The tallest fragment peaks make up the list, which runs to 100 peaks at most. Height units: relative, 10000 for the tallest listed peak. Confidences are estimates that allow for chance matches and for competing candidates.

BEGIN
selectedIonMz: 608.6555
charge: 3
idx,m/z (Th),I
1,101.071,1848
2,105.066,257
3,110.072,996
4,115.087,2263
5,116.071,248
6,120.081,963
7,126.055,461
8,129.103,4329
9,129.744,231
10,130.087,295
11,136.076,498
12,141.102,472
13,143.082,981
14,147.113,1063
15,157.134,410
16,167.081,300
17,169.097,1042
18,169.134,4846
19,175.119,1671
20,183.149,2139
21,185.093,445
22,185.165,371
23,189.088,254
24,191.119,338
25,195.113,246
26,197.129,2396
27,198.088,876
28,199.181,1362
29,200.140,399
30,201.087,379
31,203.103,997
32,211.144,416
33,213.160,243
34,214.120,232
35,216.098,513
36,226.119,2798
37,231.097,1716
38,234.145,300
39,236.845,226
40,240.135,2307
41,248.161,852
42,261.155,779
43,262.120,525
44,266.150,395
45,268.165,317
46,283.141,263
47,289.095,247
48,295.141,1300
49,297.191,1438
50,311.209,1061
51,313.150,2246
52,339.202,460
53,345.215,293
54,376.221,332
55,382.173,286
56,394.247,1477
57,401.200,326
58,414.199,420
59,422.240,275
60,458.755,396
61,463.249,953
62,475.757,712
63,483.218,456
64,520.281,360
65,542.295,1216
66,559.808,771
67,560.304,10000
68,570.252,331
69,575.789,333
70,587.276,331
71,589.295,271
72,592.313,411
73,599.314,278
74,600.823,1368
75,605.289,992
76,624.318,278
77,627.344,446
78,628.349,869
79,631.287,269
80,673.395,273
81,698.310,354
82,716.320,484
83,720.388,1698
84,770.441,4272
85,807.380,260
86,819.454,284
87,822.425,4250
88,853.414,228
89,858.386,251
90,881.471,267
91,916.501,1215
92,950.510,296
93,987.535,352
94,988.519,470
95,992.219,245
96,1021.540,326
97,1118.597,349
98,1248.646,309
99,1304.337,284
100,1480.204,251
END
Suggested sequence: AAPVPQSSTSQPLPSQTK
Chance of being right: 0.99
Alternatives: n/a
PTMs: none
Molecular formula: C78H130N22O28
Theoretical neutral mass: 1822.9425 Da
Precursor error: +1.2 ppm
Intensity explained: 40%
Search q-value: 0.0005
Precursor neutral mass: 1822.945 Da
Order taken from the database: P5-Q11
Peak assignments: 101.071 [Q immonium], 115.087 [a2], 116.071 [y2-NH3^2], 129.103 [y1-H2O], 130.087 [y1-NH3], 143.082 [b2], 147.113 [y1], 240.135 [b3], 248.161 [y2], 268.165 [internal APV], 295.141 [internal PQS-H2O], 311.209 [a4], 313.150 [internal PQS], 339.202 [b4], 376.221 [y3], 414.199 [internal TSQP], 422.240 [internal PVPQ], 463.249 [y4], 542.295 [y5-H2O], 560.304 [y5], 673.395 [y6], 770.441 [y7], 881.471 [y8-NH3]

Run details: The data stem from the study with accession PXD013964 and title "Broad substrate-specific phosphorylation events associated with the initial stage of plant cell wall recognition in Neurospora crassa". The biological material was derived from Neurospora crassa. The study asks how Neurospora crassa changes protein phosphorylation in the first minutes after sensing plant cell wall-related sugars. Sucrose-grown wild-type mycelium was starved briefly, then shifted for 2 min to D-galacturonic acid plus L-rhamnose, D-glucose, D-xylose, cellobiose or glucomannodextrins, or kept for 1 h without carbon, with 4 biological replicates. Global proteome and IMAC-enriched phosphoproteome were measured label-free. Conditions of this sample: strain: FGSC 2489; genotype: wild type; medium: Vogel's salts, pre-grown on 2% sucrose; treatment: D-galacturonic acid + L-rhamnose; dose: 1 mM each; time: 2 minute. Digest: trypsin. Analysis was carried out on Q Exactive.